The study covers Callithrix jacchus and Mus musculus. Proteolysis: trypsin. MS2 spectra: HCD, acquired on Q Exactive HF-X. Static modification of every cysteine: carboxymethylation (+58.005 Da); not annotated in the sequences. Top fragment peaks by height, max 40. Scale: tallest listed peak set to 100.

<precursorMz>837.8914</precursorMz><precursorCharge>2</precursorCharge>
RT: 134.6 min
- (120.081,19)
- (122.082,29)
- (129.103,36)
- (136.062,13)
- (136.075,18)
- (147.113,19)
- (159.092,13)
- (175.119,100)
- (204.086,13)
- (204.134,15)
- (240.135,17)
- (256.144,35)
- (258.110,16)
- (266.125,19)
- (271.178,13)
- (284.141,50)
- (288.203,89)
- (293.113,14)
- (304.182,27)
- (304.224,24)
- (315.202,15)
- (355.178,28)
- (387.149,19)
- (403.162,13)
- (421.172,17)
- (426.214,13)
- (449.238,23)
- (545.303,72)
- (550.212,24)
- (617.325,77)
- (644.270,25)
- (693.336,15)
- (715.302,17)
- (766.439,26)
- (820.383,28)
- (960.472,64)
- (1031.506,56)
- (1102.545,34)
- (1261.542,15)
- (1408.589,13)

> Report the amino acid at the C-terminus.
Lysine (K)

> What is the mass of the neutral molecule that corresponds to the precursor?
1673.768 Da = 2 × (m/z − 1.00728).

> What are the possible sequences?
SSDPWAASQQPASSAGK (confident, 99%)

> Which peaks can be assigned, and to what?
y1-H2O (129.103) | y1 (147.113) | immonium W (159.092) | y2 (204.134) | int(PWA) (355.178) | b4 (387.149) | int(PWAA) (426.214) | y5 (449.238) | y7 (617.325) | b6 (644.270) | y14²⁺ (693.336) | b7 (715.302) | y10 (960.472) | y11 (1031.506) | y12 (1102.545)

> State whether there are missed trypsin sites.
It has none.

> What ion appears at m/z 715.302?
m/z 715.302 represents b7, namely the first 7 residues (SSDPWAA), charge 1+.

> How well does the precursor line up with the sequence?
Since the calculated m/z is 837.8895, the error works out to +2.2 ppm.